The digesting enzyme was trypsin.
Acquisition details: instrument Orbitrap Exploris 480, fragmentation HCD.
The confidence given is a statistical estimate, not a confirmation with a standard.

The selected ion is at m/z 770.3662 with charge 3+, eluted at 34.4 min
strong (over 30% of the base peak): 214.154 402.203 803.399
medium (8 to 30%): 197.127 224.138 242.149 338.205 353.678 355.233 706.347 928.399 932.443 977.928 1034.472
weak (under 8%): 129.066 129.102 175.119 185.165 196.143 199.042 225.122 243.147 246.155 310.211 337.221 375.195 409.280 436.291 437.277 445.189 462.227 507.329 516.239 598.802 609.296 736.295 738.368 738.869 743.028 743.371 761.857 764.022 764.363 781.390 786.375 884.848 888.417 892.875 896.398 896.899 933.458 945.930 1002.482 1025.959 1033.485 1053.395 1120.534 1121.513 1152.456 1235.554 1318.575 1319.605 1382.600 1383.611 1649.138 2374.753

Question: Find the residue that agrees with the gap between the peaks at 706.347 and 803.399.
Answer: For a gap of 97.052, the match is proline (P), with residue mass 97.053.

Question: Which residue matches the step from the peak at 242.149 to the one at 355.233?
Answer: gap=113.084; residue=leucine or isoleucine (L/I); residue mass=113.084

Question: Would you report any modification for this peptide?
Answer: Yes, the peptide is modified: carbamidomethylation on C6 and oxidation on M9.

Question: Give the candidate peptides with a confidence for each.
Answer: QLIVAC[Carbamidomethyl]NKM[Oxidation]DSTEPPFSEAR
Confidence in the match: firm

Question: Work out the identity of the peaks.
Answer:
- 175.119: y1
- 246.155: y2
- 375.195: y3
- 462.227: y4
- 609.296: y5
- 706.347: y6
- 353.678: y6++
- 803.399: y7
- 402.203: y7++
- 932.443: y8
- 1033.485: y9
- 1120.534: y10
- 1235.554: y11
- 892.875: y15++
- 928.399: y16++
- 977.928: y17++
- 1034.472: y18++
- 242.149: b2
- 355.233: b3
- 786.375: y7-NH3
- 896.398: y16-CH4SO++
- 945.930: y17-CH4SO++
- 1025.959: y18-NH3++
- 224.138: b2-H2O
- 225.122: b2-NH3
- 337.221: b3-H2O
- 338.205: b3-NH3
- 436.291: b4-H2O
- 437.277: b4-NH3
- 507.329: b5-H2O
- 781.390: b7-H2O
- 214.154: a2
- 764.363: p-H2O+++
- 896.899: y16-CH4SO++ M+1